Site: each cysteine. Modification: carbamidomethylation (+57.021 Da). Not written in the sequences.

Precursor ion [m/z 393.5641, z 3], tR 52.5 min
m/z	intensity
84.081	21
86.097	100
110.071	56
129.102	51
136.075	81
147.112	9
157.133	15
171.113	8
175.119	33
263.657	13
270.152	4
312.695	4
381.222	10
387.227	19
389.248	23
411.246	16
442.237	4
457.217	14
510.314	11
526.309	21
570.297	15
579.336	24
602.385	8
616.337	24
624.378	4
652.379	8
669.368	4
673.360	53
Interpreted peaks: 86.097 [immonium L/I] | 110.071 [immonium H] | 175.119 [y1+] | 411.246 [y3+] | 442.237 [int RGDL] | 457.217 [b4+] | 510.314 [y4+] | 570.297 [b5+] | 669.368 [b6+]
Proposed peptide: QRGDLVVHVR [0.90]
Molecular formula: C50H87N19O14; Calculated mass: 1177.6680 Da; Share of listed intensity explained: 39%; Bonds covered: 5 of 9; From protein: Hydrolase, isochorismatase family (PP_2233, Q88KQ7); Location: 42-51; Observed mass: 1177.670 Da; Order taken from the database: Q1-D4, H8-V9

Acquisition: The biological material was derived from Pseudomonas putida KT2440. The sample: strain: PaW85 (KT2440 isogenic); material: whole cells; genotype: truA deletion; medium: M9 glucose + casamino acids; time: mid-log phase. The digestion used trypsin. Recorded on LTQ Orbitrap XL.